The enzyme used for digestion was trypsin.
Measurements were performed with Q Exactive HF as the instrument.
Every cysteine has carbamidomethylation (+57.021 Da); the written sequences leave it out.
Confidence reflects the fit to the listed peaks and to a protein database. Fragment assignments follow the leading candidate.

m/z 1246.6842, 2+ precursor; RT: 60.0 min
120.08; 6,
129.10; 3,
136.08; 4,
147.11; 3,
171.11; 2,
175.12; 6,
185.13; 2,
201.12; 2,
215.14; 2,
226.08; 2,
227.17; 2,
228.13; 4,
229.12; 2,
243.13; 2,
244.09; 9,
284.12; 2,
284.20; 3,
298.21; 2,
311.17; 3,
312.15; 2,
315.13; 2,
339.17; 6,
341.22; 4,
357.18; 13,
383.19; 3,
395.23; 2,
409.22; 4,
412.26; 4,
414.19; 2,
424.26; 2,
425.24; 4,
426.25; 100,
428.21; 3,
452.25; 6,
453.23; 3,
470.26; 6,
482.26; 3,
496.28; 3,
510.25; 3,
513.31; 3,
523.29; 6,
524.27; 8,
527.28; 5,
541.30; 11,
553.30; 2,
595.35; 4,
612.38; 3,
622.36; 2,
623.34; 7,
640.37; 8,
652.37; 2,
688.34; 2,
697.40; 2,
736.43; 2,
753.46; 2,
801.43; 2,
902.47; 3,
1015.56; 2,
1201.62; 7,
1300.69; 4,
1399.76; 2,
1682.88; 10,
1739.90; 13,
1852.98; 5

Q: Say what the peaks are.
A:
175.12  y1 +R
426.25  y4 +PGP
688.34  y6 +FD
801.43  y7 +L
902.47  y8 +T
1015.56  y9 +L
1201.62  y11 +GE
1300.69  y12 +V
1399.76  y13 +V
1682.88  y16 +PGE
1739.90  y17 +G
1852.98  y18 +L
244.09  b2 +EN
357.18  b3 +L
470.26  b4 +L
541.30  b5 +A
640.37  b6 +V
409.22  y4-NH3
226.08  b2-H2O
339.17  b3-H2O
452.25  b4-H2O
453.23  b4-NH3
523.29  b5-H2O
524.27  b5-NH3
622.36  b6-H2O
623.34  b6-NH3
736.43  b7-NH3
612.38  a6
171.11  int(AV)
185.13  int(LA)
215.14  int(LT)
227.17  int(LL)
228.13  int(NL)
243.13  int(EL)
284.12  int(PGE)
284.20  int(LAV)
298.21  int(LLA)
341.22  int(NLL)
383.19  int(PGEV)
482.26  int(PGEVV)
120.08  imm F

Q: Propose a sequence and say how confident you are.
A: ENLLAVLGPGEVVGELTLFDPGPR (90%)

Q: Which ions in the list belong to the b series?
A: b2, b3, b4, b5 and b6.